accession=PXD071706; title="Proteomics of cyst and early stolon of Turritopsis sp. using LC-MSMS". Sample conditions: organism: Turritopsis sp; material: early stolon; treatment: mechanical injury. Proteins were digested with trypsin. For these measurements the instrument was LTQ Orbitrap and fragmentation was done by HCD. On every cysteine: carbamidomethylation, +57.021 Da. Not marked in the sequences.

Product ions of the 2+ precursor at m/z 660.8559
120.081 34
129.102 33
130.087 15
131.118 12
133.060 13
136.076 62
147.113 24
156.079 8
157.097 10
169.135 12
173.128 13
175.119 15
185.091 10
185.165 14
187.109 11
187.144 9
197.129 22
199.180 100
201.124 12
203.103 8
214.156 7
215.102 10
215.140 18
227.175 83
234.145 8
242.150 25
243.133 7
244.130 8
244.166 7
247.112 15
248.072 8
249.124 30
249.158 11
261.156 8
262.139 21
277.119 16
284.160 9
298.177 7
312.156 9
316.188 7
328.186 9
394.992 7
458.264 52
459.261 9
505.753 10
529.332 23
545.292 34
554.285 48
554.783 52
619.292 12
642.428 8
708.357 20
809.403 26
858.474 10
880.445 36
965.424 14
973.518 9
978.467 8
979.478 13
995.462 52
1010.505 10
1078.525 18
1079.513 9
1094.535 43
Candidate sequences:
#1 LLVDATYSPVDK (99%)
Precursor error: -0.0 ppm
Matched intensity: 55%
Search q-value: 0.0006
Neutral mass: 1319.697 Da
Order not shown by the fragments: P9-V10
Fragment ions: y1 147.113, y2 262.139, y4 458.264, y5 545.292, y6 708.357, y7 809.403, y8 880.445, y9 995.462, y10 1094.535, b2 227.175, y1-H2O 129.102, y1-NH3 130.087, y2-H2O 244.130, a2 199.180, int SP-CO 157.097, int PV-CO 169.135, int SP 185.091, int VD-CO 187.109, int PV 197.129, int VD 215.102, int SPV 284.160, int PVD 312.156, int LVD 328.186, Y immonium 136.076